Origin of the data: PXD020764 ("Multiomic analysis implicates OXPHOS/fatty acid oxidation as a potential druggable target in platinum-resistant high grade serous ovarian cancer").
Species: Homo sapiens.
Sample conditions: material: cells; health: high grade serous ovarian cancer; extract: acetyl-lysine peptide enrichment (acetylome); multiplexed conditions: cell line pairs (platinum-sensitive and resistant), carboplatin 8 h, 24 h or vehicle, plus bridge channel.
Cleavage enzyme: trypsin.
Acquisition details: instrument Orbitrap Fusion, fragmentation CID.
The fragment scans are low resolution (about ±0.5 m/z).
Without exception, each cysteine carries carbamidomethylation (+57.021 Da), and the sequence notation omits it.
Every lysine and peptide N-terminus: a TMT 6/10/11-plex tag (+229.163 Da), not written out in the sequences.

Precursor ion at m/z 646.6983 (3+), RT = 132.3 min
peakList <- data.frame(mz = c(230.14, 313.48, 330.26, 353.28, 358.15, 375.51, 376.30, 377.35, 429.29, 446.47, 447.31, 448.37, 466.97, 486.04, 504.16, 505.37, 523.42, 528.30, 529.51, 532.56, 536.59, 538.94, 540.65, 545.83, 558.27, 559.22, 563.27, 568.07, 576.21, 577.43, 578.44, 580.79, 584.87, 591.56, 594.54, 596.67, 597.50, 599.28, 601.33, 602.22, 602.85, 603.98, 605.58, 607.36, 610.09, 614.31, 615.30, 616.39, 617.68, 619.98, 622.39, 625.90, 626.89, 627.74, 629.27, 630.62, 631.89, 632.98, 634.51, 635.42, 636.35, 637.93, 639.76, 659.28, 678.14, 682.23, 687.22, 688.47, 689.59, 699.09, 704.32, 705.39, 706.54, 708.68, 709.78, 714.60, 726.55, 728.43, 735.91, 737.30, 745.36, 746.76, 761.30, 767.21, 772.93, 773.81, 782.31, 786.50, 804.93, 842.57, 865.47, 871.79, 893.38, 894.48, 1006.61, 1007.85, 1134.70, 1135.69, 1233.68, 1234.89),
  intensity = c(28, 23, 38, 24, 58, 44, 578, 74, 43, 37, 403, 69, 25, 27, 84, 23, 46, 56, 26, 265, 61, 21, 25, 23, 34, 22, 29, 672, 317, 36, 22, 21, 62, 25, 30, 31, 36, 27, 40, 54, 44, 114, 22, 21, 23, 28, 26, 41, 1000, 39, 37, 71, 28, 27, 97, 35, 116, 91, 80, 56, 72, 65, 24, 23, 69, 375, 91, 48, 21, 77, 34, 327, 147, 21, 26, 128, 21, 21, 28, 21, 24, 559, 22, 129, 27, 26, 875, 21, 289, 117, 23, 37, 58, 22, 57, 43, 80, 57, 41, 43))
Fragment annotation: [(330.26, "a1"), (376.30, "y1"), (377.35, "y1 M+1"), (447.31, "y2"), (448.37, "y2 M+1"), (504.16, "b7++"), (528.30, "b3"), (532.56, "b8++"), (568.07, "b9++"), (576.21, "y3"), (617.68, "b10++"), (682.23, "b11++"), (687.22, "y4-H2O"), (705.39, "y4"), (706.54, "y4 M+1"), (746.76, "b12++"), (782.31, "b13++"), (893.38, "b6"), (894.48, "b6 M+1"), (1006.61, "b7"), (1134.70, "b9"), (1135.69, "b9 M+1"), (1233.68, "b10")]
Match: QAVSMFLGAVEEAK (confidence 0.99)
Mods: only the fixed ones | Elemental formula: C81[13C]8H146N18[15N]2O25S | Theoretical neutral mass: 1937.0698 Da | Cleavages seen: 9 of 13 | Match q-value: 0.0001 | From protein: Alpha-aminoadipic semialdehyde dehydrogenase (ALDH7A1, P49419) | Protein positions: 376-389 | Taxon: Homo sapiens | Order not fixed by the main ion series: Q1-V3, S4-F6